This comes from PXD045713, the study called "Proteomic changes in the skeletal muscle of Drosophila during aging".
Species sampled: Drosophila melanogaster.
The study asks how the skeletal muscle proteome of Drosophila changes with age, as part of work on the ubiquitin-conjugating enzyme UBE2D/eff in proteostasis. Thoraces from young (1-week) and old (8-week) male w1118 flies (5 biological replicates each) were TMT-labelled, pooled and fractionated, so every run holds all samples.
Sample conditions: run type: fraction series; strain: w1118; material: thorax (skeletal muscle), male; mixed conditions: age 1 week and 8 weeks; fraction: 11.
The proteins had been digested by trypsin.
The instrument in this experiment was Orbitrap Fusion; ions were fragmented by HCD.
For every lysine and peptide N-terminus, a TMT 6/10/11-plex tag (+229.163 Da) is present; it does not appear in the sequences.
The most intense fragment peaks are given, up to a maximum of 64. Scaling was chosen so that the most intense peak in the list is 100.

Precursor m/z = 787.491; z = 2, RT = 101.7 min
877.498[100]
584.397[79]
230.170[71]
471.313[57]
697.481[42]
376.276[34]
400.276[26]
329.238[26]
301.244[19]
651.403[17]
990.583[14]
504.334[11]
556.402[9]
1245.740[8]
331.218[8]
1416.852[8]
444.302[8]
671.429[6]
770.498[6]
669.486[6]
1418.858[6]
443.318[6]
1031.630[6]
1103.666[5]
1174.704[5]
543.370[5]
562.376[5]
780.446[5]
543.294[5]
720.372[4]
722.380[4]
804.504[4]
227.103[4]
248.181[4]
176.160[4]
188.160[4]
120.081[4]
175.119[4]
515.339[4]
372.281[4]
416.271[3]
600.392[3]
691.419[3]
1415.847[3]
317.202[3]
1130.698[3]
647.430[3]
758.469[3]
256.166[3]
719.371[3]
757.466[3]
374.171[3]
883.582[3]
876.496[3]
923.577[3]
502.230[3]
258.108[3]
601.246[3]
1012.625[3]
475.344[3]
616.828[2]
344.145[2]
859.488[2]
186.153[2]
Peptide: VAALIPEFQK [0.99]
Theoretical neutral mass: 1572.9645 Da
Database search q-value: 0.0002
Precursor neutral mass: 1572.967 Da
Residues the ladder does not order: none
Matched peaks: 120.081 = imm. F, 227.103 = int PE, 230.170 = whole tag, 256.166 = int AAL, 301.244 = a1, 329.238 = b1, 372.281 = a2, 374.171 = int PEF, 376.276 = y1, 400.276 = b2, 443.318 = a3, 471.313 = b3, 502.230 = int PEFQ, 504.334 = y2, 556.402 = a4, 584.397 = b4, 651.403 = y3, 669.486 = a5, 697.481 = b5, 780.446 = y4, 859.488 = y5-H2O, 877.498 = y5, 923.577 = b7, 990.583 = y6, 1103.666 = y7, 1174.704 = y8, 1245.740 = y9